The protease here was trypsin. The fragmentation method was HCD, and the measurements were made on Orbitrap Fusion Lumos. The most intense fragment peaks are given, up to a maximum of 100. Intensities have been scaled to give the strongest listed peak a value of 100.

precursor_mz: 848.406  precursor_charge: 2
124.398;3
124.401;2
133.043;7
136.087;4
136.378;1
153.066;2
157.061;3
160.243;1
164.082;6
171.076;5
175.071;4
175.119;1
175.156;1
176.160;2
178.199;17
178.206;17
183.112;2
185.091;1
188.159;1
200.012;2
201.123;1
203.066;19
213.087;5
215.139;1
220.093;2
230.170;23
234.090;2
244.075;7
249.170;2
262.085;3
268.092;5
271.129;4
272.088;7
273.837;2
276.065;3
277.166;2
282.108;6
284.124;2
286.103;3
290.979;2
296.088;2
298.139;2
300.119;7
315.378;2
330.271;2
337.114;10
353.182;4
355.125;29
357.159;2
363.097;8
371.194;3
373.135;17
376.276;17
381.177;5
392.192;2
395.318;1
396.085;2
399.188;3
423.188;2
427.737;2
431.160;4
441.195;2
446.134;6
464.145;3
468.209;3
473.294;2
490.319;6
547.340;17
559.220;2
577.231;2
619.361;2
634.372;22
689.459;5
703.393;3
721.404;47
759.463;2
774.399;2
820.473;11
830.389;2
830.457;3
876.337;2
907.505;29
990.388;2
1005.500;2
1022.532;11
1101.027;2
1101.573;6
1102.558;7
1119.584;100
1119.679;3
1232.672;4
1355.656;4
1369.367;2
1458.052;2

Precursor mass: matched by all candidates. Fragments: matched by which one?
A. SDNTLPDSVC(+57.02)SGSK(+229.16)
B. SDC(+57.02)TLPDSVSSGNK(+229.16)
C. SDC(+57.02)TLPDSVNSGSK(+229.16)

Selected: B, SDC(+57.02)TLPDSVSSGNK(+229.16).

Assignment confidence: 0.99
Peak labels:
376.276 y1
490.319 y2
547.340 y3
634.372 y4
721.404 y5
820.473 y6
907.505 y7
1022.532 y8
1119.584 y9
1232.672 y10
203.066 b2
363.097 b3
464.145 b4
577.231 b5
876.337 b8
473.294 y2-NH3
703.393 y5-H2O
1005.500 y8-NH3
1101.573 y9-H2O
1102.558 y9-NH3
446.134 b4-H2O
559.220 b5-H2O
175.071 a2
185.091 internal-PD-CO
213.087 internal-PD
215.139 internal-TL
234.090 internal-C(+57.02)T-CO
244.075 internal-C(+57.02)T-H2O
262.085 internal-C(+57.02)T
276.065 internal-DC(+57.02)
282.108 internal-PDS-H2O
300.119 internal-PDS
399.188 internal-PDSV
133.043 C(cam) immonium
230.170 tag ion